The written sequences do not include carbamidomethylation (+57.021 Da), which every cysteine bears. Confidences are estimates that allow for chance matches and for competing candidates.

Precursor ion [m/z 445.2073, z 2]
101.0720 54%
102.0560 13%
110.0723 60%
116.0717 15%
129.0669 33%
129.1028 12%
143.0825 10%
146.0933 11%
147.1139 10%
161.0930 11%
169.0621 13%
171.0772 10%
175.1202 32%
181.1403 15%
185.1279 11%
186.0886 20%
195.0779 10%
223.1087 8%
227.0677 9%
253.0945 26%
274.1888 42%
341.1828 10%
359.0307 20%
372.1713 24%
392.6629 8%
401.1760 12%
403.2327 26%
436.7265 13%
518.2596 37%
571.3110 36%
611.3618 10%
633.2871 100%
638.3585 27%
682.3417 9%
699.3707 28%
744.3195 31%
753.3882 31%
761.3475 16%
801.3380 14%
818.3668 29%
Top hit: AGQDDEVR (high, 99%)
Mods: none
Molecular formula: C34H56N12O16
Error: +7.1 ppm
Bond coverage: 7 of 7
Taxon: Homo sapiens
Measured neutral mass: 888.400 Da
Stretches of unproven order: none
Peak annotations:
101.0720 → a2+
102.0560 → immonium E
129.0669 → b2+
175.1202 → y1+
186.0886 → int. GQ
274.1888 → y2+
372.1713 → y6-H2O++
401.1760 → y7-NH3++
403.2327 → y3+
518.2596 → y4+
633.2871 → y5+
744.3195 → y6-NH3+
761.3475 → y6+
801.3380 → y7-NH3+
818.3668 → y7+

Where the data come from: This sample is of Homo sapiens origin. Sample conditions: extract: whole proteome; method: triplex SILAC (light/medium/heavy), basic reversed-phase fractionation, Q Exactive; silac mix: light DMSO, medium lenalidomide 1 uM, heavy lenalidomide 10 uM; fraction: A. Digestion protease: trypsin. Note that fragmentation was by HCD.